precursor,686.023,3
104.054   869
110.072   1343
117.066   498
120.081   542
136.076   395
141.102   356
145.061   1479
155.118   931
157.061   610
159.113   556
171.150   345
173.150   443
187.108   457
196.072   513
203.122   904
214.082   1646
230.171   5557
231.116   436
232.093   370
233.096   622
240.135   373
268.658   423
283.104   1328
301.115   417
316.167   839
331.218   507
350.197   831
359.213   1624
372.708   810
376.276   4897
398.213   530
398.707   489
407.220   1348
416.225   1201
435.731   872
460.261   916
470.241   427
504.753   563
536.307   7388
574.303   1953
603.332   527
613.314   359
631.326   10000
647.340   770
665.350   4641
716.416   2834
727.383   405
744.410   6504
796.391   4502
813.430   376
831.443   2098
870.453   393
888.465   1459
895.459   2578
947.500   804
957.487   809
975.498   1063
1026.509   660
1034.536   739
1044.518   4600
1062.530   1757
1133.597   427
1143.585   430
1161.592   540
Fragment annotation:
* 104.054 = imm. M
* 117.066 = SG-CO internal
* 145.061 = SG internal
* 159.113 = SV-CO internal
* 187.108 = SV internal
* 203.122 = VM-CO internal
* 214.082 = SGS-H2O internal
* 230.171 = cleaved tag
* 231.116 = VM internal
* 232.093 = SGS internal
* 268.658 = y2²⁺
* 331.218 = a1
* 359.213 = b1
* 376.276 = y1
* 460.261 = b2
* 536.307 = y2
* 574.303 = b3
* 603.332 = a4
* 613.314 = y9²⁺
* 631.326 = b4
* 647.340 = y3-H2O
* 665.350 = y3
* 716.416 = a5
* 727.383 = b5-NH3
* 744.410 = b5
* 796.391 = y4
* 813.430 = b6-H2O
* 831.443 = b6
* 870.453 = b7-H2O
* 888.465 = b7
* 895.459 = y5
* 947.500 = a8
* 957.487 = b8-H2O
* 975.498 = b8
* 1034.536 = a9
* 1044.518 = b9-H2O
* 1062.530 = b9
* 1133.597 = a10
* 1143.585 = b10-H2O
* 1161.592 = b10
Ranking:
* [TMT6plex]-ETNGLSGSSVVMEC[Carbamidomethyl]K[TMT6plex], probability 99%
Modified residues: a TMT 6/10/11-plex tag on the N-terminus, carbamidomethylation on C14 and a TMT 6/10/11-plex tag on K15
Cleavages seen: 14 of 14
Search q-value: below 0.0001
From protein: Titin (Ttn, A2ASS6)
Protein positions: 8578-8592
Species: Mus musculus
Measured neutral mass: 2055.047 Da

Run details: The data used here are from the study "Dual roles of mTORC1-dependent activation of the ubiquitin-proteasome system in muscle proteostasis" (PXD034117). Sample source (organism): Mus musculus. Sample details: material: skeletal muscle. Proteolysis: trypsin. Tandem mass spectra were obtained on Q Exactive HF.